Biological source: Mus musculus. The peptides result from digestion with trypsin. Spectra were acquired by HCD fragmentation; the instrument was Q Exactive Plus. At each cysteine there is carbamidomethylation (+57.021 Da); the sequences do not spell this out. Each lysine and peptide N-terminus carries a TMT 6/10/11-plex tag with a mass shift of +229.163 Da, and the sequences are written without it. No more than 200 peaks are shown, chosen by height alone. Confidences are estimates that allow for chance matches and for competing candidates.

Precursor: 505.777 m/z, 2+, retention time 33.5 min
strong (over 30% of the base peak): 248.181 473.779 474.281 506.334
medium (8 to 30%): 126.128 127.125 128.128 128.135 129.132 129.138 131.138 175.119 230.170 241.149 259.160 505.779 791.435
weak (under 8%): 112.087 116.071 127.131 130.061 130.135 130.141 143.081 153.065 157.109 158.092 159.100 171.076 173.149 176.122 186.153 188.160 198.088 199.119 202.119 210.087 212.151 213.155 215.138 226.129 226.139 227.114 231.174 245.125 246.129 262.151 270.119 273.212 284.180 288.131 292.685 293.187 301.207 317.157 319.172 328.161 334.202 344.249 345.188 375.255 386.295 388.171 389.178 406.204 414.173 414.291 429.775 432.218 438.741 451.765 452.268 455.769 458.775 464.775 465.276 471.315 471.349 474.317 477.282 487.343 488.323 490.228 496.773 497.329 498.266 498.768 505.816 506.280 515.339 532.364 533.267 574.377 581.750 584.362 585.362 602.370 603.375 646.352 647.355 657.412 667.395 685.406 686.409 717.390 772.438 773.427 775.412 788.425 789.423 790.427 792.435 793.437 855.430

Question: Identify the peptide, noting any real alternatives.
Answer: ALTSM[Oxidation]SR (confidence 99%)

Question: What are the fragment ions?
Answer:
ion	m/z
Imm-R-NH3	112.09
reporter ion	126.13
reporter ion	127.13
reporter ion	127.13
reporter ion	128.13
reporter ion	128.14
reporter ion	129.13
reporter ion	129.14
reporter ion	130.14
reporter ion	130.14
reporter ion	131.14
y1-H2O	157.11
y1-NH3	158.09
y1	175.12
y1 iso1	176.12
cleaved tag	230.17
cleaved tag iso1	231.17
y2-NH3	245.13
y2-NH3 iso1	246.13
y2	262.15
a1	273.21
b1	301.21
y3-CH4SO	345.19
a2	386.30
b2	414.29
y4-CH4SO	432.22
p-CH4SO++	473.78
p-CH4SO++ iso1	474.28
a3	487.34
p-H2O++	496.77
b3-H2O	497.33
p++	505.78
p++ iso1	506.28
b3	515.34
y5-CH4SO	533.27
a4	574.38
b4-H2O	584.36
b4-H2O iso1	585.36
b4	602.37
b4 iso1	603.38
y6-CH4SO	646.35
y6-CH4SO iso1	647.36
b5-CH4SO	685.41
b5-CH4SO iso1	686.41
b6-CH4SO	772.44